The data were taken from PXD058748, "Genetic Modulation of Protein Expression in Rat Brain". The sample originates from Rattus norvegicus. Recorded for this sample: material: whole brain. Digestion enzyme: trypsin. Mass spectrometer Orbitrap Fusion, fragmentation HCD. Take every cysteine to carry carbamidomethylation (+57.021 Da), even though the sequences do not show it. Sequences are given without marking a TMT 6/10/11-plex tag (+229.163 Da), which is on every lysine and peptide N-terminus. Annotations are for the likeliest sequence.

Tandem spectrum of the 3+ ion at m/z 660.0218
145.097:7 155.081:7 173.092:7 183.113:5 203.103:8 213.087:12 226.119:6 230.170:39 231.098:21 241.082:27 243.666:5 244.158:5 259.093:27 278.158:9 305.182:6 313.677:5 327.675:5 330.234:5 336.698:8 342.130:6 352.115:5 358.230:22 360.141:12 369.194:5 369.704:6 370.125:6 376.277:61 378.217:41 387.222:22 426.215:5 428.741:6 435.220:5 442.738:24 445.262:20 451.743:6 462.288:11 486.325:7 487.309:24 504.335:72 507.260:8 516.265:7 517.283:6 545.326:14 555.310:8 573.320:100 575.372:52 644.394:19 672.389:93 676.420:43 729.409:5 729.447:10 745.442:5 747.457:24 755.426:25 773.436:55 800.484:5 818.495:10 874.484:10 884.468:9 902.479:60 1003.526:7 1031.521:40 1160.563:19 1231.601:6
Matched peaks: y(1) = 376.277, y(2) = 504.335, y(3) = 575.372, y(4) = 676.420, y(5) = 747.457, y(6) = 818.495, b(1) = 358.230, b(2) = 445.262, b(3) = 573.320, b(4) = 672.389, b(5) = 773.436, b(6) = 902.479, b(7) = 1031.521, b(8) = 1160.563, b(9) = 1231.601, y(2)-H2O = 486.325, y(2)-NH3 = 487.309, y(2)-NH3^2 = 244.158, y(5)-H2O = 729.447, y(6)-H2O = 800.484, b(3)-H2O = 555.310, b(5)-H2O = 755.426, b(6)-H2O = 884.468, a(1) = 330.234, a(3) = 545.326, a(4) = 644.394, a(5) = 745.442, a(6) = 874.484, a(7) = 1003.526, internal AT-CO = 145.097, internal AT-H2O = 155.081, internal AT = 173.092, internal TE-CO = 203.103, internal TE-H2O = 213.087, internal TE = 231.098, internal EE-H2O = 241.082, internal EE = 259.093, internal TEE-H2O = 342.130, internal TEE = 360.141, whole tag = 230.170
Potential peptides: {"QSQVTEEEAATAQK": "very high"}
Mods: only the fixed ones; Mass error: +0.8 ppm; Observed mass: 1977.044 Da; Order not shown by the fragments: none